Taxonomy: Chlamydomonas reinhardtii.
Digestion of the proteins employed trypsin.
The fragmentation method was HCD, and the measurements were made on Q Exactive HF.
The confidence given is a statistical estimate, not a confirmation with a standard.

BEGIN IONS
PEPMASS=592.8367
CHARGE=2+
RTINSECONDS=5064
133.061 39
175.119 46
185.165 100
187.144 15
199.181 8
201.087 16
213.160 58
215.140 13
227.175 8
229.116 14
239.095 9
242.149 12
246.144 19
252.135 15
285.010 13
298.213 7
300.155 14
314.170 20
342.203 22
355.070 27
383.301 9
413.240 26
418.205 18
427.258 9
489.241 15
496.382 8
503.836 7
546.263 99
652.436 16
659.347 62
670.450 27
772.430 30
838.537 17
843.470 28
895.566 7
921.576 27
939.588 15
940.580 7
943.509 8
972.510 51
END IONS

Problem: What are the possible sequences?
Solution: {"LVEALLGAGADR": 0.99}

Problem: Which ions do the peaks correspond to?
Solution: 175.119 [y1]; 418.205 [y4]; 489.241 [y5]; 546.263 [y6]; 659.347 [y7]; 772.430 [y8]; 843.470 [y9]; 972.510 [y10]; 213.160 [b2]; 342.203 [b3]; 413.240 [b4]; 185.165 [a2]; 199.181 [int(LL-CO)]; 201.087 [int(EA)]; 227.175 [int(LL)]; 229.116 [int(VE)]; 242.149 [int(LGA)]; 298.213 [int(ALL)]; 300.155 [int(VEA)]; 314.170 [int(EAL)]; 427.258 [int(EALL)]